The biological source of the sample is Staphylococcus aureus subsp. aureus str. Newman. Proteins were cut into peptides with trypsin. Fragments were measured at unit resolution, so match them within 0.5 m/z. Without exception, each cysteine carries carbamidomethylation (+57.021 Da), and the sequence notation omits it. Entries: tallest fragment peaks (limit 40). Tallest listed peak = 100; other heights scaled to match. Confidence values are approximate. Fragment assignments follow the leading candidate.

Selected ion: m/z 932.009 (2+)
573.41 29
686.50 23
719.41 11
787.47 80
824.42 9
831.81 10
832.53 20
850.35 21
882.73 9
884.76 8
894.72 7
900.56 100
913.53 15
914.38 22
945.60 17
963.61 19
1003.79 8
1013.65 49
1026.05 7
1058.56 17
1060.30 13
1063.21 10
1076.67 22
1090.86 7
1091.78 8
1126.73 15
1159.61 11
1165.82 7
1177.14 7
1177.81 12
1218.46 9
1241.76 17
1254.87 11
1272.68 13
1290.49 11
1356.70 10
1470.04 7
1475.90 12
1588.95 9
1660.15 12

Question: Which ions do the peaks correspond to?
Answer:
* 573.41 = y6
* 686.50 = y7
* 787.47 = y8
* 900.56 = y9
* 1013.65 = y10
* 1126.73 = y11
* 1241.76 = y12
* 1356.70 = y13
* 1470.04 = y14
* 850.35 = b7
* 963.61 = b8
* 1076.67 = b9
* 1177.81 = b10
* 1290.49 = b11
* 1475.90 = b13
* 1588.95 = b14
* 1660.15 = b15
* 719.41 = b6-18
* 832.53 = b7-18
* 945.60 = b8-18
* 1058.56 = b9-18
* 1159.61 = b10-18
* 1272.68 = b11-18

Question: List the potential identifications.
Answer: TYELDDLILTLNALAGK
Confidence: firm
Other candidates: n/a

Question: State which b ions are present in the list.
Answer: b7, b8, b9, b10, b11, b13, b14 and b15.

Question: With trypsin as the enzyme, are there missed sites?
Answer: It has none.

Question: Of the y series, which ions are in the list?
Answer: y6, y7, y8, y9, y10, y11, y12, y13 and y14.

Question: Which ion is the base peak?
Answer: Ion y9 is the peak at m/z 900.56: the last 9 residues (LTLNALAGK), charge 1+.